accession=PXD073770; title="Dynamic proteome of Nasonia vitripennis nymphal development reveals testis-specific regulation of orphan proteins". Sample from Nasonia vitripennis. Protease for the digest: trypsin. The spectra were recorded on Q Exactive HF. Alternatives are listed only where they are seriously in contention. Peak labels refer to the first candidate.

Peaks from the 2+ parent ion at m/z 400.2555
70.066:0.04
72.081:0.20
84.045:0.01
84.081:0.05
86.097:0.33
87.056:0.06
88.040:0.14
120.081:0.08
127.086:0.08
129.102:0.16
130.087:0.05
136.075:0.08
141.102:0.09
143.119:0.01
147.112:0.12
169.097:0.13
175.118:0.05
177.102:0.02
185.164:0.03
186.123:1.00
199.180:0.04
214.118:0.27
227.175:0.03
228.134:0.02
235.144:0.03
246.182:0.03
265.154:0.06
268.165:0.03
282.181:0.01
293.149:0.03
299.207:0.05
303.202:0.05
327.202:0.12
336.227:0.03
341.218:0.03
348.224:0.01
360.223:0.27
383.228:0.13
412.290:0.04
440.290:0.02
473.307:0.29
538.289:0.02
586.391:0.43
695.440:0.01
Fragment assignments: 72.08 (imm V); 84.08 (imm K-NH3); 86.10 (imm L/I); 87.06 (a1); 129.10 (y1-H2O); 130.09 (y1-NH3); 147.11 (y1); 186.12 (a2); 199.18 (int IL-CO); 214.12 (b2); 227.18 (int IL); 228.13 (int LGG); 246.18 (y2); 299.21 (a3); 303.20 (y3); 327.20 (b3); 341.22 (int ILGG); 360.22 (y4); 412.29 (a4); 440.29 (b4); 473.31 (y5); 586.39 (y6)
Peptide call: NVILGGVK
Match probability: 99%
Modifications: none; Molecular formula: C36H66N10O10; Precursor error: +0.1 ppm; Backbone bonds with an ion: 6 of 7; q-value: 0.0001; From protein: E1 ubiquitin-activating enzyme (A0A7M7T829); Residues: 90-97; Species: Nasonia vitripennis; Observed mass: 798.496 Da; Stretches of unproven order: N1-V2